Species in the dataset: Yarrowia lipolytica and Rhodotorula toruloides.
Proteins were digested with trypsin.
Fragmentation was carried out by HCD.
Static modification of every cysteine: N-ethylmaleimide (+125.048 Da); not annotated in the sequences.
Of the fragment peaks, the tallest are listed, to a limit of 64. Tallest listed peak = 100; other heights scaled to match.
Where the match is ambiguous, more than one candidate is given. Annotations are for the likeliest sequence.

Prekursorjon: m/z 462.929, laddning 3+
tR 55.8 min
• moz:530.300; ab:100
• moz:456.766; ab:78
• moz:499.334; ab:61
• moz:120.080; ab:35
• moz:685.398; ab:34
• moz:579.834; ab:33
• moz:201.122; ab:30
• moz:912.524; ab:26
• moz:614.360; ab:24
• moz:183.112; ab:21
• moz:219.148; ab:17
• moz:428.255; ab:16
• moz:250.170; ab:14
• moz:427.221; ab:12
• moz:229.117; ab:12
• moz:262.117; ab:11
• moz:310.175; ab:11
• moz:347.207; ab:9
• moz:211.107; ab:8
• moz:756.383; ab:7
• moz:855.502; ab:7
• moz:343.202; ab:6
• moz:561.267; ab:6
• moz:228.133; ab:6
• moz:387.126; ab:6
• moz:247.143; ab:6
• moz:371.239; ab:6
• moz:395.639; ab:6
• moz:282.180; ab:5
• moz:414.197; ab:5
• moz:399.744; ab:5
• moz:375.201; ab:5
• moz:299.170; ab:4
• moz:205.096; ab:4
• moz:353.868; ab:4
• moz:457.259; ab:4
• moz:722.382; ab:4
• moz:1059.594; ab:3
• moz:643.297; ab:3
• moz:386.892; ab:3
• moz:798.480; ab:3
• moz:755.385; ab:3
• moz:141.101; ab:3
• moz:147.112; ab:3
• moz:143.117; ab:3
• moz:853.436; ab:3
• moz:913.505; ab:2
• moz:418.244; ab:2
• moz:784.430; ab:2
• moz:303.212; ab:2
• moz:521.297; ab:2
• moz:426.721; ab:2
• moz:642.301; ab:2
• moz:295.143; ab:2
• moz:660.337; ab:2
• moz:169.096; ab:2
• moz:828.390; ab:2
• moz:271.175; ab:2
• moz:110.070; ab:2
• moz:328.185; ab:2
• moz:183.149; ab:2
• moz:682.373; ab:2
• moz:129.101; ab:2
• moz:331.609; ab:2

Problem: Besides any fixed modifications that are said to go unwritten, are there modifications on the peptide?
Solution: The answer is no.

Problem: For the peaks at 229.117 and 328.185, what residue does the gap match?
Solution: The distance between the peaks is 99.068, which fits the residue mass of valine (V), 99.068.

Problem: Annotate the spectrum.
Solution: 147.112 y1+ +K; 303.212 y2+ +R; 499.334 y4+ +PV; 250.170 y4++; 614.360 y5+ +D; 685.398 y6+ +A; 343.202 y6++; 798.480 y7+ +L; 399.744 y7++; 855.502 y8+ +G; 428.255 y8++; 912.524 y9+ +G; 456.766 y9++; 1059.594 y10+ +F; 530.300 y10++; 353.868 y10+++; 579.834 y11++ +V; 386.892 y11+++; 229.117 b2+ +EV; 328.185 b3+ +V; 129.101 y1-H2O+; 299.170 y5-NH3++; 521.297 y10-H2O++; 211.107 b2-H2O+; 310.175 b3-H2O+; 201.122 a2+; 205.096 internal FG; 219.148 internal VF-CO; 228.133 internal GGL; 247.143 internal VF; 262.117 internal FGG; 375.201 internal FGGL; 120.080 imm(F)

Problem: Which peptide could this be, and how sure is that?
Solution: EVVFGGLADPVRK (confidence 99%)